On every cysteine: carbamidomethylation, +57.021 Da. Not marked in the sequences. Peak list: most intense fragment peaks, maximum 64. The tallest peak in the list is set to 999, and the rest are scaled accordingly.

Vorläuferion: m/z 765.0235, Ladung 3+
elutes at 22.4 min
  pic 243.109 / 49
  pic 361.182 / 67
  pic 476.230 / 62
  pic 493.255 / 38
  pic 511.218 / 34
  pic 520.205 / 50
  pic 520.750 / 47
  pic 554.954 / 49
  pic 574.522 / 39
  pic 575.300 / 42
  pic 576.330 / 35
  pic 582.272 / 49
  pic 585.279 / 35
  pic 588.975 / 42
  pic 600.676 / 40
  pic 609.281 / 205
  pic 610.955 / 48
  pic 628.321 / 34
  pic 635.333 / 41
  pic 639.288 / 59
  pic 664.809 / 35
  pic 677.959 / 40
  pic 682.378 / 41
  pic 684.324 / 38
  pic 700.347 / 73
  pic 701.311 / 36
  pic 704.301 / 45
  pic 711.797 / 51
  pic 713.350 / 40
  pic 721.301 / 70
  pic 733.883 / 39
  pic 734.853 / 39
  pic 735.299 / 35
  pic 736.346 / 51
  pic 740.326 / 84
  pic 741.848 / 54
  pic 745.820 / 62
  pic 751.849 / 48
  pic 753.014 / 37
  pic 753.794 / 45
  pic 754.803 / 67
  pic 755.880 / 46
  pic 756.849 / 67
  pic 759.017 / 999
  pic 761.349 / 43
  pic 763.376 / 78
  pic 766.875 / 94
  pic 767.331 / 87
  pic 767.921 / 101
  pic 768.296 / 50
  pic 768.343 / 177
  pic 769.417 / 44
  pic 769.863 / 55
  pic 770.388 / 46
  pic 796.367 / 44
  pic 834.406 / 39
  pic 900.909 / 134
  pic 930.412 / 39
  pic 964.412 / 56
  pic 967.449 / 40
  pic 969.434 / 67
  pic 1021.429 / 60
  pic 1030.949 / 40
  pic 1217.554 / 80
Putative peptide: QNLHYEYKPVGSHTYDGER 90%
PTMs: none | Precursor mass error: -3.2 ppm | Matched intensity: 52% | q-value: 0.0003 | Precursor neutral mass: 2292.049 Da | Stretches of unproven order: Q1-N2, Y5-K8, P9-V10, S12-H13, T14-D16, G17-R19
Fragment assignments: {"b2": 243.109, "y3": 361.182, "b4-NH3": 476.230, "b4": 493.255, "y9 2+": 511.218, "y11 2+": 609.281, "b10-NH3 2+": 628.321, "b5-NH3": 639.288, "y12-NH3 2+": 664.809, "y17 3+": 684.324, "b12-NH3 2+": 700.347, "y6": 740.326, "parent-H2O 3+": 759.017, "b6-NH3": 768.343, "y15 2+": 900.909, "b7-H2O": 930.412, "y8": 964.412, "y16 2+": 969.434, "y9": 1021.429, "y11": 1217.554}

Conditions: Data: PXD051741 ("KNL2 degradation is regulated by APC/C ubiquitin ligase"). The biological source of the sample is Arabidopsis thaliana. Conditions of this sample: extract: IgG bead affinity purification, in-gel tryptic digest. Digestion was done with trypsin. Run on maXis.